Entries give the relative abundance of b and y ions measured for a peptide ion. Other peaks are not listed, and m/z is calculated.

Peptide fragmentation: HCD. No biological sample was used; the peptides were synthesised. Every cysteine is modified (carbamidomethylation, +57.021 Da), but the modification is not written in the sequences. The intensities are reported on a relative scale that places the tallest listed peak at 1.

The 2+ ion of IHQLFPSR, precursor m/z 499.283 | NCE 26
175.119(0.030) [y(1)]
251.150(0.680) [b(2)]
359.204(0.120) [y(3)]
379.209(0.220) [b(3)]
442.741(0.870) [y(7)++]
492.293(0.060) [b(4)]
506.272(0.180) [y(4)]
619.356(0.320) [y(5)]
639.361(0.040) [b(5)]
747.415(1.000) [y(6)]
884.474(0.020) [y(7)]

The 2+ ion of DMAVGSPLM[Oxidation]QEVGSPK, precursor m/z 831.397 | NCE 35
147.113(0.150) [y(1)]
244.166(0.270) [y(2)]
247.075(1.000) [b(2)]
318.112(0.900) [b(3)]
331.198(0.050) [y(3)]
388.219(0.130) [y(4)]
417.180(0.050) [b(4)]
474.202(0.030) [b(5)]
487.287(0.130) [y(5)]
551.284(0.340) [y(10)++]
561.234(0.020) [b(6)]
594.800(0.040) [y(11)++]
616.330(0.060) [y(6)]
744.389(0.080) [y(7)]
891.424(0.110) [y(8)]
1004.508(0.040) [y(9)]
1101.561(0.190) [y(10)]
1188.593(0.070) [y(11)]
1245.614(0.180) [y(12)]

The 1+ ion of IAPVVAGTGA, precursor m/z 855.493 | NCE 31
147.076(0.050) [y(2)]
185.128(0.150) [b(2)]
248.124(0.130) [y(3)]
282.181(0.560) [b(3)]
305.146(0.080) [y(4)]
376.183(0.250) [y(5)]
381.250(0.780) [b(4)]
475.251(0.460) [y(6)]
480.318(0.910) [b(5)]
551.355(0.430) [b(6)]
608.377(0.180) [b(7)]
671.372(1.000) [y(8)]
709.424(0.090) [b(8)]

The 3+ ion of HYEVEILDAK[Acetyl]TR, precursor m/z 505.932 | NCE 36
175.119(0.120) [y(1)]
276.167(0.100) [y(2)]
301.130(0.310) [b(2)]
430.172(0.190) [b(3)]
446.272(0.180) [y(3)]
517.309(0.520) [y(4)]
529.241(0.240) [b(4)]
632.336(1.000) [y(5)]
658.283(0.640) [b(5)]
745.420(0.290) [y(6)]
771.367(0.240) [b(6)]
858.504(0.040) [y(7)]
999.478(0.010) [b(8)]

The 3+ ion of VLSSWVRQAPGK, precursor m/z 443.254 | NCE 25
147.113(0.010) [y(1)]
213.160(0.080) [b(2)]
301.187(0.080) [y(3)]
471.269(0.030) [y(8)++]
514.785(0.060) [y(9)++]
558.301(1.000) [y(10)++]
614.844(0.310) [y(11)++]
656.384(0.010) [y(6)]

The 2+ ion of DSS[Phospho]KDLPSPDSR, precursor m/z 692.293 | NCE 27
175.119(0.030) [y(1)]
262.151(0.370) [y(2)]
474.231(0.090) [y(4)]
507.764(0.210) [y(9)++]
561.263(0.070) [y(5)]
591.264(0.030) [y(10)++]
613.187(0.100) [b(5)]
658.315(1.000) [y(6)]
726.271(0.120) [b(6)]
771.400(0.330) [y(7)]
886.427(0.260) [y(8)]
1014.521(0.070) [y(9)]
1122.435(0.040) [b(10)]

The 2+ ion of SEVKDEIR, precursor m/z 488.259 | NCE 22
175.119(0.090) [y(1)]
217.082(0.310) [b(2)]
288.203(0.100) [y(2)]
316.150(0.120) [b(3)]
330.687(0.100) [y(5)++]
380.222(1.000) [y(6)++]
417.246(0.070) [y(3)]
444.245(0.020) [b(4)]
444.743(0.040) [y(7)++]
532.273(0.260) [y(4)]
559.272(0.030) [b(5)]
660.367(0.330) [y(5)]
688.315(0.090) [b(6)]
759.436(0.200) [y(6)]
801.399(0.030) [b(7)]